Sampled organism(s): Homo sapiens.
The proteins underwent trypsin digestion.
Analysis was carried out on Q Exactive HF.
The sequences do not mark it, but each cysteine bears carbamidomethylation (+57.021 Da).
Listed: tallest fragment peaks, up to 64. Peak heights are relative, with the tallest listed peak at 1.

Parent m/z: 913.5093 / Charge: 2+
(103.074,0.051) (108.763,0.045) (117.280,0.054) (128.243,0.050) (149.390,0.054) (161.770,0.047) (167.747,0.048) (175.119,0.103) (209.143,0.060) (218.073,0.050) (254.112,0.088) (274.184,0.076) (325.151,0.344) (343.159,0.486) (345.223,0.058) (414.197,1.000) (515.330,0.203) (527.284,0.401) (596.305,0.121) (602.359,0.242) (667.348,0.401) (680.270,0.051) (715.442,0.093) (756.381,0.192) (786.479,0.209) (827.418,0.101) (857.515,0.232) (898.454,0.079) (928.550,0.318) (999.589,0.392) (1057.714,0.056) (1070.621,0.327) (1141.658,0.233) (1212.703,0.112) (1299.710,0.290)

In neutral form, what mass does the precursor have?
That works out to 1825.004 Da: (m/z − 1.00728) × 2.

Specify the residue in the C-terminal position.
Arginine, i.e. R.

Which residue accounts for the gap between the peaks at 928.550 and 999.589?
The spacing of 71.039 matches alanine (A), whose residue mass is 71.037.

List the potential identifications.
(ac)-AASAALSAAAAAAALSGLAVR (very high, 99%)

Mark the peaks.
175.119 -> y1 | 254.112 -> b3-H2O | 274.184 -> y2 | 325.151 -> b4-H2O | 343.159 -> b4 | 345.223 -> y3 | 414.197 -> b5 | 515.330 -> y5 | 527.284 -> b6 | 596.305 -> b7-H2O | 602.359 -> y6 | 667.348 -> b8-H2O | 715.442 -> y7 | 756.381 -> b9 | 786.479 -> y8 | 827.418 -> b10 | 857.515 -> y9 | 898.454 -> b11 | 928.550 -> y10 | 999.589 -> y11 | 1070.621 -> y12 | 1141.658 -> y13 | 1212.703 -> y14 | 1299.710 -> y15

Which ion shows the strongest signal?
The peak at m/z 414.197 is the ion b5, which here means the first 5 residues (AASAA), charge 1+.

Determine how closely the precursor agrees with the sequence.
Using the theoretical m/z of 913.5102, one obtains an error of -0.9 ppm.